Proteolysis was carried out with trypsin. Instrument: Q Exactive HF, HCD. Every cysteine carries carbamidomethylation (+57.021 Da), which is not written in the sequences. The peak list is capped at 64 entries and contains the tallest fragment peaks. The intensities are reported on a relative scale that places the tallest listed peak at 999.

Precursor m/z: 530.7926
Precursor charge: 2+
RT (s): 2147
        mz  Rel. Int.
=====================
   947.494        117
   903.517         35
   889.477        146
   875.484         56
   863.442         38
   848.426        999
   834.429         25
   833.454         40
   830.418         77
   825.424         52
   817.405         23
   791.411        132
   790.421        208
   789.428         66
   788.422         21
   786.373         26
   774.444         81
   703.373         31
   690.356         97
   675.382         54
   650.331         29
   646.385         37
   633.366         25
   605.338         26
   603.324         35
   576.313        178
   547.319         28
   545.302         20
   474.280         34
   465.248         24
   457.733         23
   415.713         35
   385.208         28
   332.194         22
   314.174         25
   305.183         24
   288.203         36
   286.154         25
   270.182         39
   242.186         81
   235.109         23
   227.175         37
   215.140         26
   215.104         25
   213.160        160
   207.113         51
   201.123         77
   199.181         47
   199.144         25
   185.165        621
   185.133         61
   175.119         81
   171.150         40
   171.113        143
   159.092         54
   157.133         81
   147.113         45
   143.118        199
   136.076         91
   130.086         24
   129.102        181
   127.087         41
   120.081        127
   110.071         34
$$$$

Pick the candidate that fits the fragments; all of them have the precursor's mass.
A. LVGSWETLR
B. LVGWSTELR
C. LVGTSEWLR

C. The matched b and y ions number 7 for A, 7 for B and 10 for C.

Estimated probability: 99%
Ions assigned: 175.119 [y1] | 288.203 [y2] | 474.280 [y3] | 603.324 [y4] | 690.356 [y5] | 791.411 [y6] | 848.426 [y7] | 947.494 [y8] | 213.160 [b2] | 270.182 [b3] | 830.418 [y7-H2O] | 415.713 [y7-H2O++] | 465.248 [y8-H2O++] | 185.165 [a2] | 242.186 [a3] | 159.092 [imm(W)]